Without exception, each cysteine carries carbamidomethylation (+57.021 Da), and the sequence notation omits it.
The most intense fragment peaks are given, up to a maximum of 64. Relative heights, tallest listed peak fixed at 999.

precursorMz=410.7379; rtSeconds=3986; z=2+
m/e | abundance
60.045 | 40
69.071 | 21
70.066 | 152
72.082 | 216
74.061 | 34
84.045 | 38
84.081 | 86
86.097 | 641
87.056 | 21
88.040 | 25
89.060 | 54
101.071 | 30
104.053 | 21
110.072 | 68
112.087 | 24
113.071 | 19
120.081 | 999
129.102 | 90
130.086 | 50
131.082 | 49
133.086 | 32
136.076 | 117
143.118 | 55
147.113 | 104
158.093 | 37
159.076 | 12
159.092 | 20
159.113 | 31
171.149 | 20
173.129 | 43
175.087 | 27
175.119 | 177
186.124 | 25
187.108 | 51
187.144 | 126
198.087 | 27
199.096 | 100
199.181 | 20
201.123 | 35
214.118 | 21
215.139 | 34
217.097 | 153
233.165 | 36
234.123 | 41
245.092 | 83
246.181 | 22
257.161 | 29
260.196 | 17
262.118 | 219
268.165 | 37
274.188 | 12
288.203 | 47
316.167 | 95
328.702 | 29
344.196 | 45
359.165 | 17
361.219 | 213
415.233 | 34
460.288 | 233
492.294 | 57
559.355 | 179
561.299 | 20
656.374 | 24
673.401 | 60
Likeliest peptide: FNVVSVR - 99%
Formula: C37H61N11O10
Calculated monoisotopic mass: 819.4603 Da
Share of listed intensity explained: 51%
Precursor neutral mass: 819.461 Da
Matched peaks: immonium S 60.045, immonium V 72.082, immonium N 87.056, immonium R-NH3 112.087, immonium F 120.081, y_1-NH3 158.093, VS-CO internal 159.113, y_1 175.119, NV-CO internal 186.124, VS internal 187.108, NV internal 214.118, a_2 234.123, b_2-NH3 245.092, y_2-NH3 257.161, b_2 262.118, y_2 274.188, y_3-NH3 344.196, y_3 361.219, y_4 460.288, y_5 559.355, y_6-NH3 656.374, y_6 673.401

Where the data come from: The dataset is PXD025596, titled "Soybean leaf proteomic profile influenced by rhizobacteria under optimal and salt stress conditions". The sample under study is from Glycine max. Recorded for this sample: material: leaf; setting: growth chamber, vermiculite; time: 28 days after planting. Peptides were generated by digestion with trypsin. Data acquired on Q Exactive HF.